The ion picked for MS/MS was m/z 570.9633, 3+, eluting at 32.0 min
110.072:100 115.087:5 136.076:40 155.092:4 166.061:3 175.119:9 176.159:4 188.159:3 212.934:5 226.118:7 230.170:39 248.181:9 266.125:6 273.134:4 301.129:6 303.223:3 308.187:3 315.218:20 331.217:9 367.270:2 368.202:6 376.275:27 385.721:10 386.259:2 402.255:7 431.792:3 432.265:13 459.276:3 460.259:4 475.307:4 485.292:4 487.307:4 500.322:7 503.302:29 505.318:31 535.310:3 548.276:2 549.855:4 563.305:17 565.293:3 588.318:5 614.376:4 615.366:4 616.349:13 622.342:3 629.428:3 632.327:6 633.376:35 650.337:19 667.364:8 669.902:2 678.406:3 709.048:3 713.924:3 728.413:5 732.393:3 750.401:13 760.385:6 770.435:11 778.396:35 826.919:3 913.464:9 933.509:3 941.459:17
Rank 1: (+229.16)-TTMSQYHQEK(+229.16) 99%
PTMs: a TMT 6/10/11-plex tag on the N-terminus and a TMT 6/10/11-plex tag on K10
Share of listed intensity explained: 72%
Cleavages seen: 9 of 9
Protein: Myomesin-1 (MYOM1, A0A9L0SLX0)
Protein's organism: Equus caballus
Order taken from the database: none
What each peak is: 376.275 is y1, 505.318 is y2, 633.376 is y3, 770.435 is y4, 385.721 is y4^2, 331.217 is b1, 432.265 is b2, 563.305 is b3, 650.337 is b4, 778.396 is b5, 941.459 is b6, 487.307 is y2-18, 615.366 is y3-18, 616.349 is y3-17, 308.187 is y3-18^2, 632.327 is b4-18, 760.385 is b5-18, 303.223 is a1, 535.310 is a3, 622.342 is a4, 750.401 is a5, 913.464 is a6, 565.293 is p-17^3, 266.125 is int HQ, 273.134 is int YH-28, 301.129 is int YH, 110.072 is immonium H, 136.076 is immonium Y, 230.170 is intact tag

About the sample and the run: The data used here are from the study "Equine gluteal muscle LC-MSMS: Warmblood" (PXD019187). Organism: Equus caballus. The study asks which molecular changes drive myofibrillar myopathy (MFM) in Warmblood horses. Gluteus medius biopsies from 5 MFM and 4 control Warmblood horses were profiled by TMT10 quantitative proteomics alongside a separate mRNA-seq dataset. Sample conditions: strain: Warmblood; material: gluteus medius muscle; mixed groups: myofibrillar myopathy and control horses in one TMT10 set; extract: RIPA buffer protein extract, tryptic peptides. The proteins were cleaved with trypsin. Acquired on Q Exactive HF.